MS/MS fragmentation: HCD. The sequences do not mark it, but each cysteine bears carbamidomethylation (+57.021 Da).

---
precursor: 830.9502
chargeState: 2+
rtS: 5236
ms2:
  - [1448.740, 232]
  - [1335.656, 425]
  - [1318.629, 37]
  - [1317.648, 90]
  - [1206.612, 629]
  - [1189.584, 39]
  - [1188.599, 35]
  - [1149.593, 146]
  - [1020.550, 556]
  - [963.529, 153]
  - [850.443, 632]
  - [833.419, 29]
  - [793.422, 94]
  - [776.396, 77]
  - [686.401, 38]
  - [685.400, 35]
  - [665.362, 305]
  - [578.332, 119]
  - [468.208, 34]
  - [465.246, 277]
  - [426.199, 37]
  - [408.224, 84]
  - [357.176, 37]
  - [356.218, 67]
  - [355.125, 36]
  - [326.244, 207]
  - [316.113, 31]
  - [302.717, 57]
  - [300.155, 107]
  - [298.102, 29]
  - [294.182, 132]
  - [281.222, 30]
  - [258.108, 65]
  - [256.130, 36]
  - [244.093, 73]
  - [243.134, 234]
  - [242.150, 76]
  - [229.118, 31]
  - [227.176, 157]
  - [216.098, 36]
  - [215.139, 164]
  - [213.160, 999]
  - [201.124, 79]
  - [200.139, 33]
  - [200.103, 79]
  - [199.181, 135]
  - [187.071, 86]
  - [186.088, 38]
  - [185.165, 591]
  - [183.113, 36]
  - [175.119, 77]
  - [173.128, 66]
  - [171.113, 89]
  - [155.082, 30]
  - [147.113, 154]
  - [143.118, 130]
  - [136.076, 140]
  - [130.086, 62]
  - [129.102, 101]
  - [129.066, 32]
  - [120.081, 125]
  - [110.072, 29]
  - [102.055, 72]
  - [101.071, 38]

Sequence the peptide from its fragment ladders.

The precursor ion at m/z 830.9502 carries charge 2+, so its neutral mass is 1659.886 Da.

y-ion series, C-terminus onward, starting at 19.018 (water plus a proton):
y1 147.113: +128.095 = K
y2 294.182: +147.069 = F
y3 408.224: +114.042 = N
y4 465.246: +57.022 = G
y5 578.332: +113.086 = L/I
y6 665.362: +87.030 = S
y7 793.422: +128.060 = Q
y8 850.443: +57.021 = G
y9 963.529: +113.086 = L/I
y10 1020.550: +57.021 = G
y11 1149.593: +129.043 = E
y12 1206.612: +57.019 = G
y13 1335.656: +129.044 = E
y14 1448.740: +113.084 = L/I
Last y -> MH+ (whole peptide): 212.15 = maybe L/I + V; order not shown

b fragments, read from the N-terminus, starting with one proton (1.007):
b2 213.160: +212.153 = maybe L/I + V; order not shown
b3 326.244: +113.084 = L/I

The steps fix {212.153}LEGEGLGQSLGNFK, where a mass stands for residues that they leave open. Mass does not tell L from I, so L stands for either.

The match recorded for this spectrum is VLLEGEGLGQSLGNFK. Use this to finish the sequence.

212.153: VL, 212.152 by calculation
Total: 1659.883 Da calculated, 1659.886 Da from the precursor.

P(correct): 99%
Assignments: y1+ = 147.113, y2+ = 294.182, y3+ = 408.224, y4+ = 465.246, y5+ = 578.332, y6+ = 665.362, y7+ = 793.422, y8+ = 850.443, y9+ = 963.529, y10+ = 1020.550, y11+ = 1149.593, y12+ = 1206.612, y13+ = 1335.656, y14+ = 1448.740, b2+ = 213.160, b3+ = 326.244, y1-H2O+ = 129.102, y1-NH3+ = 130.086, y7-NH3+ = 776.396, y8-NH3+ = 833.419, y12-H2O+ = 1188.599, y12-NH3+ = 1189.584, y13-H2O+ = 1317.648, y13-NH3+ = 1318.629, a2+ = 185.165, int GL-CO = 143.118, int GL = 171.113, int SL-CO = 173.128, int SL-H2O = 183.113, int GQ = 186.088, int EG = 187.071, int LL-CO = 199.181, int SL = 201.124, int LE-CO = 215.139, int QS = 216.098, int LL = 227.176, int LE = 243.134, int GEG = 244.093, int EGE-H2O = 298.102, int LEG = 300.155, int EGE = 316.113, int LLE = 356.218, int GEGL = 357.176, imm Q = 101.071, imm E = 102.055, imm F = 120.081